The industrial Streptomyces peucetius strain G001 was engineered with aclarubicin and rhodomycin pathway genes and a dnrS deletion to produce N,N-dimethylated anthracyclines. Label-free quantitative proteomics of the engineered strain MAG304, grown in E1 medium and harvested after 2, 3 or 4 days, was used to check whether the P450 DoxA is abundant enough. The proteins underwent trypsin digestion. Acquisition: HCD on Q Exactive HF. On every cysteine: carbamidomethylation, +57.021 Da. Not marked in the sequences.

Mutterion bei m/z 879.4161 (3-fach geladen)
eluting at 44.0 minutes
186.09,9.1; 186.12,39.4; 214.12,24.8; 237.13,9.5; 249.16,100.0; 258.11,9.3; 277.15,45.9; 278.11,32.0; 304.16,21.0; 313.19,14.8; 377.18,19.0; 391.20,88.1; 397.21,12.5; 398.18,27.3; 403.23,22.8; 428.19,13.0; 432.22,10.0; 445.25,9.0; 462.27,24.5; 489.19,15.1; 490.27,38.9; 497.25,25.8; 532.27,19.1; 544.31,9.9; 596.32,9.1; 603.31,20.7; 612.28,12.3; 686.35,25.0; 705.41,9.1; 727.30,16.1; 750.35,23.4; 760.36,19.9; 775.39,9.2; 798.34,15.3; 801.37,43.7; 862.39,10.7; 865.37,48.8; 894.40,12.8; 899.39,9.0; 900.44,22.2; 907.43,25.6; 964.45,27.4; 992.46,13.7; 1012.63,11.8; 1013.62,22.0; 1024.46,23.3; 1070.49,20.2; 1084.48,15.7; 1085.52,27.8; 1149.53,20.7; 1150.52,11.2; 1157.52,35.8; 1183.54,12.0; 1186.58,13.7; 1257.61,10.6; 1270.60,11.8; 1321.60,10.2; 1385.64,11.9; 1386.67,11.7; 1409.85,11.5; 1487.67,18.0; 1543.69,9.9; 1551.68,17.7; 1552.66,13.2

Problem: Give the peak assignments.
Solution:
- 304.16: y2 +ER
- 403.23: y3 +V
- 532.27: y4 +E
- 603.31: y5 +A
- 750.35: y6 +M(ox)
- 865.37: y7 +D
- 964.45: y8 +V
- 1149.53: y10 +GQ
- 1321.60: y12 +AT
- 894.40: y16++
- 1024.46: y18++ +PY
- 277.15: b2 +LY
- 391.20: b3 +N
- 490.27: b4 +V
- 1386.67: b12
- 686.35: y6-CH4SO
- 801.37: y7-CH4SO
- 900.44: y8-CH4SO
- 1186.58: y11-CH4SO
- 1257.61: y12-CH4SO
- 1487.67: y14-CH4SO
- 862.39: y16-CH4SO++
- 992.46: y18-CH4SO++
- 249.16: a2
- 462.27: a4
- 186.09: GQ internal
- 186.12: NV-CO internal
- 214.12: NV internal
- 237.13: HV internal
- 278.11: YN internal
- 313.19: NVV internal
- 377.18: YNV internal
- 497.25: VPYH internal
- 612.28: PYHVD internal
- 727.30: PYHVDD internal

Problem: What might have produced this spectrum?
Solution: LYNVVPYHVDDATGQVDM(ox)AEVER
Confidence: 0.99

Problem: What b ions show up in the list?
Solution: b2, b3, b4 and b12.

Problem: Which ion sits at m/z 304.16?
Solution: The peak at m/z 304.16 is assigned to y2, which represents the last 2 residues (ER), charge 1+.

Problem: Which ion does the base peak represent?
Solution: For m/z 249.16, the assignment is a2: the first 2 residues (LY), charge 1+, minus CO.

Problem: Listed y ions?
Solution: y2, y3, y4, y5, y6, y7, y8, y10, y12, y16 and y18.